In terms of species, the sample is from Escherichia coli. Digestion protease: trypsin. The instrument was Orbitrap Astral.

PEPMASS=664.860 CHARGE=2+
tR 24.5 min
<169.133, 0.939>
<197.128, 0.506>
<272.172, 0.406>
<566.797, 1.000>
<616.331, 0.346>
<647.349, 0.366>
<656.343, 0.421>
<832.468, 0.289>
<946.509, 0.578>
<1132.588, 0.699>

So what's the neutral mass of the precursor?
From (m/z − 1.00728) × 2 we get 1327.705 Da.

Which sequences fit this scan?
PVWNGKEFVPR - confident

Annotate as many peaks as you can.
169.133 a2, 197.128 b2, 272.172 y2, 566.797 y9(2+), 616.331 y10(2+), 647.349 y5, 656.343 prec-17(2+), 832.468 y7, 946.509 y8, 1132.588 y9

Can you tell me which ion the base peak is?
mz=566.797; ion=y9(2+); description=the last 9 residues (WNGKEFVPR), charge 2+

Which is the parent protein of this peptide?
Dihydrolipoyllysine-residue acetyltransferase component of pyruvate dehydrogenase complex (aceF, P06959), residues 582 to 592.